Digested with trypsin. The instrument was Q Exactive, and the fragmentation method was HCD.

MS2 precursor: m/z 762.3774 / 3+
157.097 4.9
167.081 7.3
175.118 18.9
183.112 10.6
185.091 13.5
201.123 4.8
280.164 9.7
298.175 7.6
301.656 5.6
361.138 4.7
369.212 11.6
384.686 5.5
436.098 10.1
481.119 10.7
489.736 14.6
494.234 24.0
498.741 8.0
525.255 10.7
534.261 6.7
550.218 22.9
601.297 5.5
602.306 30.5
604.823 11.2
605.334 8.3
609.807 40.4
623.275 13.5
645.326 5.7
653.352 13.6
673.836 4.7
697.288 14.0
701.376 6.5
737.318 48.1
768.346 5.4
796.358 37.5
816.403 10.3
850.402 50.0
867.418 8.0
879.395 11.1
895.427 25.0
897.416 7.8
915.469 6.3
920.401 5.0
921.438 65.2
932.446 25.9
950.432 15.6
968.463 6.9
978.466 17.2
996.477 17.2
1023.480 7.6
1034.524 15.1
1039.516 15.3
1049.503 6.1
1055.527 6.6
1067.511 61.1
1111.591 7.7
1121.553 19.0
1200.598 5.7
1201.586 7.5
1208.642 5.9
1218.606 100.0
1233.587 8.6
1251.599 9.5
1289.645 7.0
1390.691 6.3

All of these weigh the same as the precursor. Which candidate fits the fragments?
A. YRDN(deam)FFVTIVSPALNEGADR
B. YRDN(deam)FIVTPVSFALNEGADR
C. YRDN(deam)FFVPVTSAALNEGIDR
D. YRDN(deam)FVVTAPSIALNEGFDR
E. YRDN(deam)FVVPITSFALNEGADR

YRDN(deam)FVVTAPSIALNEGFDR, candidate D. b and y ions matched to peaks: 3 for A, 3 for B, 3 for C, 22 for D and 6 for E.

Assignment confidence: 95%
Fragment assignments: 157.097 int. PS-CO, 167.081 int. PS-H2O, 175.118 y1, 183.112 int. VT-H2O, 185.091 int. PS, 201.123 int. VT, 280.164 int. PSI-H2O, 298.175 int. PSI, 369.212 int. VTAP, 489.736 b8-H2O^2, 494.234 y4, 498.741 b8^2, 525.255 b9-H2O^2, 534.261 b9^2, 550.218 b4, 601.297 y11-NH3^2, 609.807 y11^2, 623.275 y5, 645.326 y12^2, 673.836 b12-H2O^2, 697.288 b5, 737.318 y6, 796.358 b6, 850.402 y7, 895.427 b7, 921.438 y8, 978.466 b8-H2O, 996.477 b8, 1034.524 y9, 1039.516 a9, 1049.503 b9-H2O, 1067.511 b9, 1121.553 y10, 1200.598 y11-H2O, 1201.586 y11-NH3, 1218.606 y11, 1233.587 b11-H2O, 1251.599 b11, 1289.645 y12, 1390.691 y13